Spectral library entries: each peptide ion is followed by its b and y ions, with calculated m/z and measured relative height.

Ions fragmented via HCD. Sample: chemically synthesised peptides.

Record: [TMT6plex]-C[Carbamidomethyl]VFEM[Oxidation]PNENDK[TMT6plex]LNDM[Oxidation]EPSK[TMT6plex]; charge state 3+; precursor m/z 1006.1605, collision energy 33
560.361 100 [y3]; 768.429 58 [y9 2+]; 765.380 50 [b4]; 390.201 42 [b1];
489.269 38 [b2]; 836.439 29 [y5]; 1053.033 29 [y14 2+]; 1091.021 29 [b14 2+];
376.276 25 [y1]; 636.338 25 [b3]; 912.416 25 [b5]; 689.403 12 [y4];
919.945 12 [b11 2+]; 976.487 12 [b12 2+]; 1065.508 12 [y7]; 882.964 8 [y11 2+];
951.465 8 [y6]; 1033.508 8 [b13 2+]; 1178.592 8 [y8]; 825.942 4 [y10 2+];
947.485 4 [y12 2+]

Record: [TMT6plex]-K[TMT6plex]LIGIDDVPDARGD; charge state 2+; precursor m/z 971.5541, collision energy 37
418.204 100 [y4]; 729.353 53 [y7]; 587.428 41 [b1]; 607.381 32 [b7 2+];
1213.756 31 [b7]; 844.380 19 [y8]; 700.512 17 [b2]; 630.284 13 [y6];
813.596 12 [b3]; 1098.729 11 [b6]; 656.916 6 [b8 2+]; 983.702 6 [b5];
1129.512 6 [y11]; 1524.904 6 [b10]; 347.167 5 [y3]; 533.231 5 [y5];
870.618 5 [b4]; 1312.824 5 [b8]; 876.525 3 [b12 2+]; 1355.680 3 [y13]

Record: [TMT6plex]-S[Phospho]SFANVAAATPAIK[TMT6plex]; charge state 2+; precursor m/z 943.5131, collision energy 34
657.450 100 [y4]; 376.276 96 [y1]; 489.360 30 [y2]; 758.497 29 [y5];
971.609 27 [y8]; 829.534 22 [y6]; 900.572 22 [y7]; 397.169 21 [b1];
915.417 17 [b6]; 816.349 14 [b5]; 702.306 9 [b4]; 986.455 8 [b7];
631.269 7 [b3]; 1184.720 7 [y10]; 1070.677 6 [y9]; 560.397 5 [y3];
1057.492 5 [b8]; 1489.858 5 [y13]; 1128.529 4 [b9]; 1255.757 3 [y11];
484.201 2 [b2]

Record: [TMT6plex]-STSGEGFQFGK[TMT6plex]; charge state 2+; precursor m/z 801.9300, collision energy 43
433.297 100 [y2]; 317.202 99 [b1]; 748.367 90 [b6]; 580.366 80 [y3];
691.346 75 [b5]; 376.276 61 [y1]; 418.250 59 [b2]; 895.436 58 [b7];
1023.494 53 [b8]; 505.282 41 [b3]; 562.303 32 [b4]; 708.424 28 [y4];
855.493 12 [y5]; 1098.578 10 [y8]; 1170.563 10 [b9]; 1185.610 9 [y9];
1286.658 7 [y10]

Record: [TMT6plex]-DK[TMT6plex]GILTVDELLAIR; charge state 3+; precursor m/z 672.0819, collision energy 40
715.419 100 [b9 2+]; 650.897 88 [b8 2+]; 175.119 65 [y1]; 714.451 59 [y6];
436.784 51 [b4 2+]; 493.326 36 [b5 2+]; 928.546 34 [y8]; 380.242 30 [b3 2+];
771.961 30 [b10 2+]; 543.850 28 [b6 2+]; 585.408 27 [y5]; 829.478 24 [y7];
345.197 23 [b1]; 1029.594 23 [y9]; 835.524 16 [y13 2+]; 1142.678 15 [y10];
359.240 14 [y3]; 593.384 12 [b7 2+]; 472.324 9 [y4]; 920.563 8 [b13 2+];
351.731 7 [b2 2+]; 828.503 7 [b11 2+]; 288.203 5 [y2]; 872.561 5 [b4];
1312.783 5 [y12]; 759.477 4 [b3]; 702.455 3 [b2]; 864.021 3 [b12 2+];
985.645 3 [b5]

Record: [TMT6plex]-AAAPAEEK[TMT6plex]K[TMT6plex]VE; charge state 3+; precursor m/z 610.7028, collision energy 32
611.371 100 [b5]; 610.369 96 [y6 2+]; 694.414 13 [y8 2+]; 765.451 9 [y10 2+];
443.282 7 [b3]; 545.847 6 [y5 2+]; 729.932 6 [y9 2+]; 301.207 4 [b1];
372.244 4 [b2]; 481.326 4 [y4 2+]; 740.414 3 [b6]; 604.387 2 [y3];
613.861 2 [b8 2+]; 869.457 2 [b7]; 1387.820 1 [y8]

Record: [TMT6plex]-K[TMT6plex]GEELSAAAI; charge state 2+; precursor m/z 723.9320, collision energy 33
622.866 100 [b8 2+]; 587.348 65 [b7 2+]; 658.385 51 [b9 2+]; 551.829 34 [b6 2+];
508.313 12 [b5 2+]; 203.139 5 [y2]; 132.102 2 [y1]; 902.535 2 [b4];
1015.619 2 [b5]; 1102.651 2 [b6]; 1173.688 2 [b7]; 1244.725 1 [b8]

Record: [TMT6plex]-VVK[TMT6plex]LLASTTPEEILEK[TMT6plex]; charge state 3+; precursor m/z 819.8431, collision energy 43
376.276 100 [y1]; 506.370 84 [b5 2+]; 449.828 79 [b4 2+]; 618.402 67 [y3];
505.318 65 [y2]; 541.889 64 [b6 2+]; 393.286 59 [b3 2+]; 329.239 55 [b1];
585.405 52 [b7 2+]; 428.307 27 [b2]; 731.486 21 [y4]; 1086.624 21 [y7];
635.929 17 [b8 2+]; 785.565 16 [b3]; 686.452 15 [b9 2+]; 860.529 13 [y5];
898.649 13 [b4]; 1011.733 10 [b5]; 1082.770 7 [b6]; 799.500 6 [b11 2+];
864.021 5 [b12 2+]; 989.572 5 [y6]; 1169.802 5 [b7]; 1187.672 2 [y8];
1270.850 2 [b8]; 1371.898 2 [b9]; 1375.752 2 [y10]; 543.816 1 [y7 2+];
1288.720 1 [y9]; 1446.789 1 [y11]

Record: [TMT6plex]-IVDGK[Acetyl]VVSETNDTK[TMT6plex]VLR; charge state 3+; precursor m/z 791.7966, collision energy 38
784.477 100 [b5]; 423.292 94 [y5 2+]; 557.350 83 [b3]; 343.254 72 [b1];
175.119 67 [y1]; 883.545 58 [b6]; 909.020 47 [y14 2+]; 588.351 39 [y8 2+];
1391.769 32 [y10]; 845.577 26 [y5]; 442.323 25 [b2]; 1016.068 25 [y16 2+];
1100.135 22 [b16 2+]; 392.742 21 [b5 2+]; 696.388 21 [y10 2+]; 1175.695 19 [y8];
745.922 17 [y11 2+]; 966.534 17 [y15 2+]; 982.613 16 [b7]; 1490.838 16 [y11];
795.457 15 [y12 2+]; 1043.593 10 [b15 2+]; 1074.647 10 [y7]; 288.203 9 [y2];
1304.737 9 [y9]; 614.371 8 [b4]; 960.604 8 [y6]; 387.271 7 [y3];
480.806 7 [y6 2+]; 537.827 7 [y7 2+]; 652.872 6 [y9 2+]; 880.509 6 [y13 2+];
994.059 6 [b14 2+]; 1589.906 6 [y12]; 372.768 4 [y4 2+]; 535.326 3 [b8 2+]

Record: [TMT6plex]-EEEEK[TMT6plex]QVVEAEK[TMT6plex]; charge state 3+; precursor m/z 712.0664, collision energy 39
616.332 100 [b6 2+]; 665.866 62 [b7 2+]; 376.276 60 [y1]; 576.355 56 [y3];
705.398 54 [y4]; 804.466 50 [y5]; 779.922 43 [b9 2+]; 715.401 40 [b8 2+];
359.213 36 [b1]; 552.303 34 [b5 2+]; 505.318 30 [y2]; 617.298 30 [b3];
746.341 30 [b4]; 488.255 26 [b2]; 903.535 22 [y6]; 815.440 16 [b10 2+];
694.929 15 [y8 2+]; 1031.593 12 [y7]; 879.962 10 [b11 2+]; 823.972 8 [y10 2+];
1231.657 8 [b6]; 759.451 7 [y9 2+]; 888.493 7 [y11 2+]; 1103.599 4 [b5]

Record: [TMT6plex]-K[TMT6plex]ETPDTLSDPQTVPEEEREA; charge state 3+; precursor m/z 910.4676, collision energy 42
515.303 100 [b5 2+]; 859.379 47 [y7]; 1284.607 27 [y11]; 723.398 23 [b9 2+];
565.827 22 [b6 2+]; 504.241 21 [y4]; 358.739 20 [b2 2+]; 409.263 16 [b3 2+];
375.199 14 [y3]; 716.471 14 [b2]; 587.428 12 [b1]; 1029.598 12 [b5];
1059.495 12 [y9]; 633.284 11 [y5]; 817.518 10 [b3]; 622.369 8 [b7 2+];
958.448 8 [y8]; 762.326 6 [y6]; 1445.789 5 [b9]; 1187.554 4 [y10];
294.218 3 [b1 2+]; 430.193 3 [y7 2+]; 665.885 3 [b8 2+]; 1130.646 3 [b6];
1243.730 2 [b7]

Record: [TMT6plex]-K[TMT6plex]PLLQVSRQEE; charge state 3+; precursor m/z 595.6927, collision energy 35
294.218 100 [b1 2+]; 519.857 56 [b5 2+]; 399.286 49 [b3 2+]; 1198.643 46 [y10];
455.828 45 [b4 2+]; 587.428 36 [b1]; 569.392 32 [b6 2+]; 875.422 29 [y7];
612.908 20 [b7 2+]; 988.506 20 [y8]; 747.363 18 [y6]; 648.295 16 [y5];
148.060 13 [y1]; 690.958 13 [b8 2+]; 342.744 6 [b2 2+]; 1101.590 5 [y9];
405.162 4 [y3]; 599.825 3 [y10 2+]; 910.649 3 [b4]; 561.263 2 [y4]

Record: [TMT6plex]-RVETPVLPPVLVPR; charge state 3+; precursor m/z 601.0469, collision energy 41
680.445 100 [y6]; 777.498 93 [y7]; 456.279 53 [b6 2+]; 484.324 40 [y4];
911.551 33 [b6]; 389.253 31 [y7 2+]; 272.172 28 [y2]; 340.726 28 [y6 2+];
406.745 27 [b5 2+]; 583.393 26 [y5]; 512.821 21 [b7 2+]; 307.695 17 [b3 2+];
1024.635 14 [b7]; 358.219 13 [b4 2+]; 371.240 12 [y3]; 614.382 11 [b3];
175.119 10 [y1]; 890.582 10 [y8]; 715.430 9 [b4]; 386.271 7 [b1];
561.348 6 [b8 2+]; 193.639 5 [b1 2+]; 812.483 4 [b5]; 1086.703 4 [y10];
609.874 2 [b9 2+]; 659.408 2 [b10 2+]; 989.651 2 [y9]; 243.174 1 [b2 2+];
708.435 1 [y13 2+]

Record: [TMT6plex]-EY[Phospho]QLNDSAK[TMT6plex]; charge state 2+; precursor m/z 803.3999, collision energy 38
763.415 100 [y5]; 534.345 66 [y3]; 376.276 43 [y1]; 1072.455 30 [b6];
359.213 29 [b1]; 730.301 20 [b3]; 843.385 14 [b4]; 447.313 13 [y2];
602.242 13 [b2]; 876.499 13 [y6]; 957.428 12 [b5]; 649.372 10 [y4];
1159.487 5 [b7]; 1247.587 5 [y8]; 1004.557 3 [y7]; 1230.524 3 [b8]